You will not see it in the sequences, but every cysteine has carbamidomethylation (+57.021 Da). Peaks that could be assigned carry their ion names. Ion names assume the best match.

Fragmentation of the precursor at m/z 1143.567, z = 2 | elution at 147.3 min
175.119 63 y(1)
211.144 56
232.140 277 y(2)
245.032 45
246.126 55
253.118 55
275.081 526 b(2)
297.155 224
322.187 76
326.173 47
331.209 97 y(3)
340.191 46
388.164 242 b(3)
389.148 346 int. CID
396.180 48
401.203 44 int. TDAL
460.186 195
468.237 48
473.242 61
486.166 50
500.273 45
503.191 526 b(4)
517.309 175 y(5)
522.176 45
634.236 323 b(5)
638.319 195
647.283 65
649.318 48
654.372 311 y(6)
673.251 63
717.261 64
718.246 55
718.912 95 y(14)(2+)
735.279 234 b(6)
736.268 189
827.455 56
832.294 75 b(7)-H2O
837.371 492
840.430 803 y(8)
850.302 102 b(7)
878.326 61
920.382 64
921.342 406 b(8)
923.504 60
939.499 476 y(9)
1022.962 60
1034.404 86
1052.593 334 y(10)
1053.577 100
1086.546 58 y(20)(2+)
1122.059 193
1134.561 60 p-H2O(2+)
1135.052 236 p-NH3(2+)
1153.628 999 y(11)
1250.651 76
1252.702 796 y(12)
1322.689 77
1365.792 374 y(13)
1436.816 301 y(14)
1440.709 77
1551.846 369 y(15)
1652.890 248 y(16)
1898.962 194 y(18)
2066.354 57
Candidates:
#1 [Carbamyl]-ACIDMTDALVTLVGEHSVVGR, 90%
Mods: carbamylation on the N-terminus | Molecular formula: C95H160N28O33S2 | Source protein: Superoxide dismutase [Cu-Zn] (NEMVEDRAFT_v1g165732, A7S2P2) | Position in protein: 96-116 | Protein's organism: Nematostella vectensis | Precursor neutral mass: 2285.119 Da

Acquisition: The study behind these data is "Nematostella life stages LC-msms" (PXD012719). In terms of species, the sample is from Nematostella vectensis. Enzyme used for proteolysis: trypsin. MS instrument: Q Exactive | fragmentation: HCD.